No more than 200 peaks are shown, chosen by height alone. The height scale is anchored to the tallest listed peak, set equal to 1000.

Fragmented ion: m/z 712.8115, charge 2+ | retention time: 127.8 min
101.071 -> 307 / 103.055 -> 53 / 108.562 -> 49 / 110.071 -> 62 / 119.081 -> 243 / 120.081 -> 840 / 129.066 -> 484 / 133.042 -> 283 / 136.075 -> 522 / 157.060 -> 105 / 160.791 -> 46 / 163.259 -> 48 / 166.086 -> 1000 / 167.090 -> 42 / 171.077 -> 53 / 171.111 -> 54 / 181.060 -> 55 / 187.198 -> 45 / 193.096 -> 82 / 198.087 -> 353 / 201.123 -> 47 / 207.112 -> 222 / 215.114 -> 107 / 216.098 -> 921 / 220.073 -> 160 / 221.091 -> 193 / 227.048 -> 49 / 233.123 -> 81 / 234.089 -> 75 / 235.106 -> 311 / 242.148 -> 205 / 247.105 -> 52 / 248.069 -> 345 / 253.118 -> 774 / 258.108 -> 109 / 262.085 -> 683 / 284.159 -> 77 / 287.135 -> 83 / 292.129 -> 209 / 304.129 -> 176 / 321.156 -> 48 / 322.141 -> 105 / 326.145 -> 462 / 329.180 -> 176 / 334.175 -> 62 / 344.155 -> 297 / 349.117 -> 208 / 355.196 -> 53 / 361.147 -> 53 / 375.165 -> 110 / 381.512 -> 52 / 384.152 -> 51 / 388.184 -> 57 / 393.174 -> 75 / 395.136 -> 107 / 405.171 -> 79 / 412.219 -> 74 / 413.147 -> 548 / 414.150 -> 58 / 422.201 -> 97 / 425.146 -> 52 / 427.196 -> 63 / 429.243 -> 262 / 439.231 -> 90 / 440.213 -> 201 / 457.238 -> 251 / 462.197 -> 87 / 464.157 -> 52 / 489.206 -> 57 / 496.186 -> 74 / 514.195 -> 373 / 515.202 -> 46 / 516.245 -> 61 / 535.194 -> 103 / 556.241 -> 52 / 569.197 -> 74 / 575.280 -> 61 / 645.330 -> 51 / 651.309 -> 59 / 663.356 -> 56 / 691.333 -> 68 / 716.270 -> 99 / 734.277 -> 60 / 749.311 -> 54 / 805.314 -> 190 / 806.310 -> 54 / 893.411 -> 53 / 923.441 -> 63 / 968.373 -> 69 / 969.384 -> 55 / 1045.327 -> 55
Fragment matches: 166.086 (y1 +F), 253.118 (y2 +S), 413.147 (y3 +C[+57.0215]), 514.195 (y4 +T), 734.277 (y6 +GY), 805.314 (y7 +A), 968.373 (y8 +Y), 129.066 (b2 +GA), 216.098 (b3 +S), 344.155 (b4 +Q), 457.238 (b5 +I), 691.333 (b7 +YA), 235.106 (y2-H2O), 395.136 (y3-H2O), 496.186 (y4-H2O), 716.270 (y6-H2O), 198.087 (b3-H2O), 326.145 (b4-H2O), 439.231 (b5-H2O), 440.213 (b5-NH3), 893.411 (b9-H2O), 101.071 (a2), 429.243 (a5), 193.096 (int(GY-CO)), 220.073 (int(C[+57.0215]S-CO)), 221.091 (int(GY)), 234.089 (int(TC[+57.0215]-CO)), 242.148 (int(QI)), 248.069 (int(C[+57.0215]S)), 262.085 (int(TC[+57.0215])), 287.135 (int(ASQ)), 292.129 (int(YAG)), 304.129 (int(GYT-H2O)), 322.141 (int(GYT)), 329.180 (int(SQI)), 349.117 (int(TC[+57.0215]S)), 393.174 (int(AGYT)), 425.146 (int(YTC[+57.0215])), 120.081 (immonium F), 133.042 (immonium C(cam)), 136.075 (immonium Y), 167.090 (y1 iso1), 414.150 (y3 iso1), 515.202 (y4 iso1), 969.384 (y8 iso1)
Top candidate: GASQIYAGYTC[+57.0215]SF
How sure: secure, 99%
Mods: carbamidomethylation on C11
Chemical formula: C63H89N15O21S
Theoretical neutral mass: 1423.6078 Da
Mass error: +0.4 ppm
Intensity explained: 78%
Bond coverage: 10 of 12
Stretches of unproven order: G1-A2, G8-Y9

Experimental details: Sample source (organism): Homo sapiens. Sample conditions: strain: K562; treatment: none (nuclear proteome); extract: nuclear extract, FASP digest; method: label-free, SAX fractionation; fraction: SAX pH 6. The fragments were produced by HCD.